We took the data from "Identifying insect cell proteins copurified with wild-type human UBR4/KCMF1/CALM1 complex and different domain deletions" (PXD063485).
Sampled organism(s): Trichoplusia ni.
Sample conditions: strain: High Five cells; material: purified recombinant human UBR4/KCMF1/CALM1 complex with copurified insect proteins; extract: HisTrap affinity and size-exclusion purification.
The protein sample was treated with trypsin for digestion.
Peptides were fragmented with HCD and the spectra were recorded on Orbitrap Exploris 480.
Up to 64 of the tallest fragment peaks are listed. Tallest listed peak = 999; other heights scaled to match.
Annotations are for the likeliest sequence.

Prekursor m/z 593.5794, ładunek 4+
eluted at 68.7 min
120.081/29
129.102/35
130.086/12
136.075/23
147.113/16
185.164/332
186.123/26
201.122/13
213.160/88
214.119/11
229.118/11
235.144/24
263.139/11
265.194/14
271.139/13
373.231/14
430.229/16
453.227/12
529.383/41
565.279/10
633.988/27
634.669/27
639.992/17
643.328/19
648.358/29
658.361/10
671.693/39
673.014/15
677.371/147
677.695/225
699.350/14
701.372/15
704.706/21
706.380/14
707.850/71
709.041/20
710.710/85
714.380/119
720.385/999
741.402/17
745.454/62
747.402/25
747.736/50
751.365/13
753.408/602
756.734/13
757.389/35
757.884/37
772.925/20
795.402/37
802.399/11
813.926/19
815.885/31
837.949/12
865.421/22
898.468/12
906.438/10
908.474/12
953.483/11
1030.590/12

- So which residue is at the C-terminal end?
  It is lysine (K).

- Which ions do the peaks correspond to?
  y1 = 147.113, y4 = 529.383, y4++ = 265.194, y6 = 745.454, y6++ = 373.231, y9 = 1030.590, y13++ = 772.925, y16+++ = 648.358, y17+++ = 677.371, y18+++ = 720.385, y19+++ = 753.408, b2 = 213.160, b14++ = 813.926, b18+++ = 704.706, y1-H2O = 129.102, y1-NH3 = 130.086, b13-H2O++ = 747.402, a2 = 185.164, int. SL = 201.122, int. VE = 229.118

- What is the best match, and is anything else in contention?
  LVESLRETQERLGDSELRLK
Match confidence: confident